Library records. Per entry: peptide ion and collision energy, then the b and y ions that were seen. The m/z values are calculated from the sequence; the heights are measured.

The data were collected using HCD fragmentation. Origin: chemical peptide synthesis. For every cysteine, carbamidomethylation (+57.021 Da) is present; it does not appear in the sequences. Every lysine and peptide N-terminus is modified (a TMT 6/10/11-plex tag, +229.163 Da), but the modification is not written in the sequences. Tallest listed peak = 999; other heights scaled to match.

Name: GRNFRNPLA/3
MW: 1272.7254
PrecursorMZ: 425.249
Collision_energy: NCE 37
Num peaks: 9
222.150 999 b2++
279.172 500 b3++
300.192 500 y3+
352.706 500 b4++
414.235 250 y4+
430.756 749 b5++
487.778 500 b6++
570.336 500 y5+
831.447 250 y7+

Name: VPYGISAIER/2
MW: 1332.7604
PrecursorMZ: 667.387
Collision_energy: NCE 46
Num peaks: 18
175.119 999 y1+
304.162 110 y2+
329.239 639 b1+
417.246 40 y3+
426.291 30 b2+
488.283 80 y4+
503.272 10 y9++
575.315 130 y5+
589.355 60 b3+
646.376 380 b4+
688.399 40 y6+
745.420 140 y7+
759.460 60 b5+
846.492 80 b6+
908.484 100 y8+
917.529 20 b7+
1005.536 320 y9+
1159.656 20 b9+

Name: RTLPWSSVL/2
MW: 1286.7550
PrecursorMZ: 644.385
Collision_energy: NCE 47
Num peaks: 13
132.102 220 y1+
231.170 240 y2+
349.232 999 b4++
386.271 380 b1+
442.271 639 b5++
485.787 519 b6++
487.319 250 b2+
529.303 120 b7++
600.403 290 b3+
697.456 150 b4+
883.535 130 b5+
970.567 120 b6+
1057.599 50 b7+

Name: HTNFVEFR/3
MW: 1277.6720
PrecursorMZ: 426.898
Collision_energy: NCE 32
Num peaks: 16
175.119 290 y1+
184.118 200 b1++
234.642 140 b2++
275.653 10 y4++
291.664 659 b3++
322.187 799 y2+
365.198 170 b4++
367.229 589 b1+
451.230 999 y3+
468.277 160 b2+
550.298 629 y4+
582.320 360 b3+
697.367 380 y5+
729.388 120 b4+
811.410 100 y6+
912.457 10 y7+

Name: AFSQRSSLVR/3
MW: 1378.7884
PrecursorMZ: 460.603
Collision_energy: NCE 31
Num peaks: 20
175.119 932 y1+
274.187 89 y2+
301.207 144 b1+
359.222 44 y6++
387.271 122 y3+
410.237 222 b5++
423.251 44 y7++
448.276 377 b2+
453.753 55 b6++
466.767 44 y8++
474.303 266 y4+
497.269 289 b7++
535.308 289 b3+
540.301 333 y9++
553.811 999 b8++
561.336 621 y5+
603.346 833 b9++
663.366 111 b4+
993.531 11 b7+
1106.616 44 b8+

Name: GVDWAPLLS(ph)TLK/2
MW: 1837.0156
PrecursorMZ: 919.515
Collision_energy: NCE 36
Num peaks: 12
287.192 150 b1+
376.276 420 y1+
386.260 130 b2+
489.360 110 y2+
501.287 999 b3+
590.407 90 y3+
687.366 340 b4+
757.406 20 y4+
758.403 380 b5+
855.456 50 b6+
968.540 70 b7+
1081.624 30 b8+

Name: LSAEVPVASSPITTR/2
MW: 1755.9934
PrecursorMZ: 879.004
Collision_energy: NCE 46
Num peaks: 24
175.119 350 y1+
276.167 90 y2+
343.254 430 b1+
377.214 80 y3+
381.211 30 y7++
430.286 480 b2+
490.298 20 y4+
501.323 390 b3+
587.351 120 y5+
630.366 999 b4+
674.383 50 y6+
729.434 450 b5+
761.415 30 y7+
826.487 30 b6+
832.452 40 y8+
925.556 40 b7+
931.521 20 y9+
996.593 10 b8+
1028.573 140 y10+
1083.625 10 b9+
1127.642 40 y11+
1256.684 10 y12+
1327.722 10 y13+
1414.754 20 y14+